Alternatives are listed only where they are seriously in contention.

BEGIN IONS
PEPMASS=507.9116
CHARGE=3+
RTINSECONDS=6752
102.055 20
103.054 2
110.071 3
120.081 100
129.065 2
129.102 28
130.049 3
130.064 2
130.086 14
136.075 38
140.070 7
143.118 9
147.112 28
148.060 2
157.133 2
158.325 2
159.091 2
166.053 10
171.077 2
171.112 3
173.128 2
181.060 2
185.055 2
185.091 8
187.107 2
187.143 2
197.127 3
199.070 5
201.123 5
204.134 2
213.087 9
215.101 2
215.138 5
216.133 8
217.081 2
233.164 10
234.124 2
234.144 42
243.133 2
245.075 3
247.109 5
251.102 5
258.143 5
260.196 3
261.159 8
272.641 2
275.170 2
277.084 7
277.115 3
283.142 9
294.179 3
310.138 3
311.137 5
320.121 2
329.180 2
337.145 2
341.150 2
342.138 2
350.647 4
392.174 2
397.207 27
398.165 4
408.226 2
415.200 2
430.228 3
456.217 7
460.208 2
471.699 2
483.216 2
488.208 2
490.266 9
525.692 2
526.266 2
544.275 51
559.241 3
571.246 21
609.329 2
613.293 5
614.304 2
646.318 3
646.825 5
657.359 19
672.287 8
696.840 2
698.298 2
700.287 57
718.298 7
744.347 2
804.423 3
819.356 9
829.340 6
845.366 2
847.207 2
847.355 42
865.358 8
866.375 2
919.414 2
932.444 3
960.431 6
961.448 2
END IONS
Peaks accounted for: y1 (147.11); y2 (234.14); y3 (397.21); y4 (544.28); y4²⁺ (272.64); y5 (657.36); y5²⁺ (329.18); y6 (804.42); y10²⁺ (646.32); y11²⁺ (696.84); b6 (718.30); b7 (865.36); y1-H2O (129.10); y1-NH3 (130.09); y2-H2O (216.13); y4-H2O (526.27); b2-H2O (213.09); b4-H2O (456.22); b5-H2O (571.25); b6-H2O (700.29); b6-H2O²⁺ (350.65); b7-H2O (847.36); b8-H2O (960.43); a1 (102.06); internal DE-CO (217.08); internal FI-CO (233.16); internal DE (245.08); internal YS (251.10); internal FI (261.16); internal FY-CO (283.14); internal FY (311.14); internal FIF (408.23); internal SRDE (488.21); F immonium (120.08); Y immonium (136.08)
Peptide call: ETSRDEFIFYSK (confidence 99%)
Formula: C69H100N16O23; Calculated mass: 1520.7147 Da; Source protein: Uridine-cytidine kinase-like 1 (UCKL1, Q9NWZ5); Organism: Homo sapiens; Neutral mass: 1520.713 Da; Order taken from the database: S3-E6

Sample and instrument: Organism(s): Homo sapiens. The sample: material: colorectal tissue, microdissected cells (FFPE); clinical group: normal mucosa. Enzyme: trypsin. Fragmentation technique: HCD.